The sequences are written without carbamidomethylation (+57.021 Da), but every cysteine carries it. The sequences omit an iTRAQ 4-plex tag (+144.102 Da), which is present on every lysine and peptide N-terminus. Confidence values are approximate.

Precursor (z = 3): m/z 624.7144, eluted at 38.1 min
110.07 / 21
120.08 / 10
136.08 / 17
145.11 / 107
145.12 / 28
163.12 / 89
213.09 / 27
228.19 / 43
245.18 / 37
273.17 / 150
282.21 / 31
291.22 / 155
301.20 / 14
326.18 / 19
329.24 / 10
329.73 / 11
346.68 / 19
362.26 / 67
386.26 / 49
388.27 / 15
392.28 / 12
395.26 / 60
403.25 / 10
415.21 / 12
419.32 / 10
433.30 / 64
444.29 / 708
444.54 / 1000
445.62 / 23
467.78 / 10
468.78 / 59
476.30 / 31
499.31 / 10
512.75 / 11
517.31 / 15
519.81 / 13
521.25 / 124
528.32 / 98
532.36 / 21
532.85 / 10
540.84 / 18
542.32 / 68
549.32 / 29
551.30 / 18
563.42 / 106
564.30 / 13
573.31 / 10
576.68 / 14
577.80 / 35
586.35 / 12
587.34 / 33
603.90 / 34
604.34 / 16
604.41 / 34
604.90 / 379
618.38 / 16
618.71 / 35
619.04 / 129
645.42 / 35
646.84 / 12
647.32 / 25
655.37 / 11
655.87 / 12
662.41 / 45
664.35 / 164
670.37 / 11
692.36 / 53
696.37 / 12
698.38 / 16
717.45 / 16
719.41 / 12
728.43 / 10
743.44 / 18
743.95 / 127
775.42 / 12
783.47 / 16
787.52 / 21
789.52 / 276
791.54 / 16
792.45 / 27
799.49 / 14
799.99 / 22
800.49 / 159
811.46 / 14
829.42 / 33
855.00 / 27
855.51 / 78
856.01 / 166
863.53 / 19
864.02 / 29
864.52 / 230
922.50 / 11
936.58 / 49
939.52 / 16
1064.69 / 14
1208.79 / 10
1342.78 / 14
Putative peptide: QIYDKFPEKK, highly likely
PTMs: only the fixed ones | Molecular formula: C77[13C]12H142N18[15N]4O21 | Theoretical neutral mass: 1871.1004 Da | Error: +11.2 ppm | Matched intensity: 39% | Bonds covered: 8 of 9 | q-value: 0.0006 | Measured neutral mass: 1871.121 Da
Peak labels:
mz,ion
291.22,y1
563.42,y2
282.21,y2^2
789.52,y4
395.26,y4^2
936.58,y5
1208.79,y6
604.90,y6^2
662.41,y7^2
743.95,y8^2
800.49,y9^2
273.17,b1
386.26,b2
549.32,b3
664.35,b4
468.78,b5^2
542.32,b6^2
655.37,b8^2
647.32,b4-17
646.84,b8-17^2
245.18,a1
618.71,precursor-18^3
619.04,precursor-17^3
499.31,int. PEK
551.30,int. YDK
698.38,int. YDKF
120.08,imm F
136.08,imm Y
145.11,whole tag
655.87,b8^2 13C

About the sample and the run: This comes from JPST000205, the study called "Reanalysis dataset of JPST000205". Sample source (organism): Homo sapiens. iTRAQ 4-plex labelled peptides from HCT116 clones, SCX fractionation, reversed-phase LC-MS/MS on LTQ Orbitrap Velos with HCD (and CID) fragmentation. Sample conditions: strain: HCT116; material: cells; health: colorectal cancer; itraq mix: metastatic clone (116, 117) vs non-metastatic parent clone (114, 115). Peptides were generated by digestion with trypsin. The measurements were made on LTQ Orbitrap Velos.